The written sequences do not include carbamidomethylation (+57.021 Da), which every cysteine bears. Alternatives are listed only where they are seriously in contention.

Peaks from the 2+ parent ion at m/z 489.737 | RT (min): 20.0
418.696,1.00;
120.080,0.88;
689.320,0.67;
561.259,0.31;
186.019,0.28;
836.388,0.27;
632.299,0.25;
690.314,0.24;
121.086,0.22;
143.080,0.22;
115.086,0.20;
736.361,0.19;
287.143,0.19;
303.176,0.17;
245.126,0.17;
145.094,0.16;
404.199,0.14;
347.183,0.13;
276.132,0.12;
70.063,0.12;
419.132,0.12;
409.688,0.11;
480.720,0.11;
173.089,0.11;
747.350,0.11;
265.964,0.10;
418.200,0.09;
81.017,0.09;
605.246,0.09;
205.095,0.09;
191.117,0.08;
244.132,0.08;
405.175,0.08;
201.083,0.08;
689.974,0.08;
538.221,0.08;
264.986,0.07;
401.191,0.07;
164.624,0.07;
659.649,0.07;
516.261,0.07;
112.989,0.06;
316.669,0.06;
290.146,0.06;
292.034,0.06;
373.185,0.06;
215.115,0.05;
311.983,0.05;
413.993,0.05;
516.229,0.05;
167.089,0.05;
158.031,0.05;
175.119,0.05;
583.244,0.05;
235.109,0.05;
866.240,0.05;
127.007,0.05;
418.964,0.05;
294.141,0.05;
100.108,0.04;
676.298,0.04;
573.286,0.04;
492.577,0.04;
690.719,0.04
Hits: {"AAFGAEEAGR": 0.99}
Calculated mass: 977.4567 Da
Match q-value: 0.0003
From protein: VOC domain-containing protein (L484_015849, W9RDZ4)
Peaks accounted for: 418.696 = y8^2+ | 120.080 = imm F | 689.320 = y7 | 561.259 = y5 | 836.388 = y8 | 632.299 = y6 | 143.080 = b2 | 115.086 = a2 | 303.176 = y3 | 276.132 = int AFG | 409.688 = y8-H2O^2+ | 480.720 = parent-H2O^2+ | 418.200 = b5 | 205.095 = int FG | 405.175 = int FGAE | 290.146 = b3 | 215.115 = y2-NH3 | 175.119 = y1 | 676.298 = b7

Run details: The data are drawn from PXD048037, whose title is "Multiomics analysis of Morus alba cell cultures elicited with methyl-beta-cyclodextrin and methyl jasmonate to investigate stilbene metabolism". The sample is from Morus alba. Sample details: material: suspension culture cells; extract: total protein, phenol extraction, tryptic digest. The enzyme used for digestion was trypsin. Measured on 6550 iFunnel Q-TOF LC/MS (CID).